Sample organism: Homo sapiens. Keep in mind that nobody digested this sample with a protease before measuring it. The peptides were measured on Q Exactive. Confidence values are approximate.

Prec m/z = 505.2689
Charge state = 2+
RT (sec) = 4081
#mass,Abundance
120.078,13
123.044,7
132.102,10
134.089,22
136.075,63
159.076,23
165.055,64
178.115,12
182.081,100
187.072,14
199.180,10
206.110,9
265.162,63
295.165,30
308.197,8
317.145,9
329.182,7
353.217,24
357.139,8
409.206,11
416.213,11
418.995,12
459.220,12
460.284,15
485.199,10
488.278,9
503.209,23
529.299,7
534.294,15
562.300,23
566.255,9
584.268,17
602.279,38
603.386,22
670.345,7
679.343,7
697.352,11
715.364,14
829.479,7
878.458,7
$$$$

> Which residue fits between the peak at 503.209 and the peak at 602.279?
Subtraction gives 99.070, which matches the residue mass of valine (V) (99.068).

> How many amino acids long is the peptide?
It contains 9 residues.

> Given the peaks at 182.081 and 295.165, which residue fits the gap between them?
A residue mass of 113.084, that of leucine or isoleucine (L/I), matches the observed gap of 113.084.

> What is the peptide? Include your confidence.
DASTQVLLY
Est. probability: 0.99

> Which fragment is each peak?
* 136.075 = imm(Y)
* 159.076 = a2
* 182.081 = y1
* 187.072 = b2
* 295.165 = y2
* 317.145 = int. STQ
* 329.182 = int. TQV
* 357.139 = b4-H2O
* 416.213 = int. STQV
* 485.199 = b5-H2O
* 503.209 = b5
* 584.268 = b6-H2O
* 602.279 = b6
* 697.352 = b7-H2O
* 715.364 = b7

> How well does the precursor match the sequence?
theoretical_mz=505.2637; error=+10.4 ppm.